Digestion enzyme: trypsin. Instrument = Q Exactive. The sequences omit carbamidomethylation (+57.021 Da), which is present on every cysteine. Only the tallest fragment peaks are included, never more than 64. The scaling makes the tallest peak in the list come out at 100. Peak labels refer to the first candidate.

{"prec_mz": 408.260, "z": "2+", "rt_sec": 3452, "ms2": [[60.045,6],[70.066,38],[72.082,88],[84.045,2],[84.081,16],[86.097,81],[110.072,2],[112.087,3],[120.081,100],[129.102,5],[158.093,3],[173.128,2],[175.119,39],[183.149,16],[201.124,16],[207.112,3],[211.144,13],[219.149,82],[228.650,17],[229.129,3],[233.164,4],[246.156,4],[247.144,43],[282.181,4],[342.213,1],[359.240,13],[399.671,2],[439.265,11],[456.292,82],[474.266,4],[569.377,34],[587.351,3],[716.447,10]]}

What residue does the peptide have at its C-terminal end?
The residue is arginine (R).

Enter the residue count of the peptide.
A total of 7 residues.

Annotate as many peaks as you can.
{"y1 +R": 175.119, "y2 +A": 246.156, "y3 +L": 359.240, "y4 +P": 456.292, "y4 2+": 228.650, "y5 +L": 569.377, "y6 +F": 716.447, "b2 +VF": 247.144, "y1-NH3": 158.093, "b3-H2O": 342.213, "a2": 219.149, "internal LP-CO": 183.149, "internal LP": 211.144, "internal PLA": 282.181, "imm P": 70.066, "imm V": 72.082, "imm L/I": 86.097, "imm R-NH3": 112.087, "imm F": 120.081}

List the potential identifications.
VFLPLAR
Estimated confidence: secure, 98%

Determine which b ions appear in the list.
b2.

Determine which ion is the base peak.
The ion at m/z 120.081 is imm F, corresponding to the immonium ion of phenylalanine.

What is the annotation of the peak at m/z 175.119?
The identity of the m/z 175.119 peak is y1: the last residue (R), charge 1+.

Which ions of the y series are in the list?
y1, y2, y3, y4, y5 and y6.